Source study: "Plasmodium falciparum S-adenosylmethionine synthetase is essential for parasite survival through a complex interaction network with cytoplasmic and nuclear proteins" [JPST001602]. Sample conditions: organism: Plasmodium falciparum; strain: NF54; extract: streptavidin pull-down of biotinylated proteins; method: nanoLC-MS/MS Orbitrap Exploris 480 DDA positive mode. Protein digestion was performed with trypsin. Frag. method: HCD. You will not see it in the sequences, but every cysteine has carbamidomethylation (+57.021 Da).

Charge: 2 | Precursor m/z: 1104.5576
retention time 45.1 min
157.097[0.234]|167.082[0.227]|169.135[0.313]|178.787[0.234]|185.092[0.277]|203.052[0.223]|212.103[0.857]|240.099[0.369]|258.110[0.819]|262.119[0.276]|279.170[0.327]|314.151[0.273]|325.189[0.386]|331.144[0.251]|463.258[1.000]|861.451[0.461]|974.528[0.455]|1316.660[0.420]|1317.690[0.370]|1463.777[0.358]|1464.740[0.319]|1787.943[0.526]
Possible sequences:
* EQYPNLFDNIIMNQDILK - 90%
Elemental formula: C99H154N24O31S; Calculated mass: 2207.0933 Da; Error: +3.3 ppm; Explained intensity: 38%; Bond coverage: 5 of 17; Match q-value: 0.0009; Order not fixed by the main ion series: E1-Q2, P4-L6, F7-I10, M12-K18
Explained peaks: b2-H2O at 240.099; b2 at 258.110; int. PNL at 325.189; y7 at 861.451; y8 at 974.528; y12 at 1463.777; y15 at 1787.943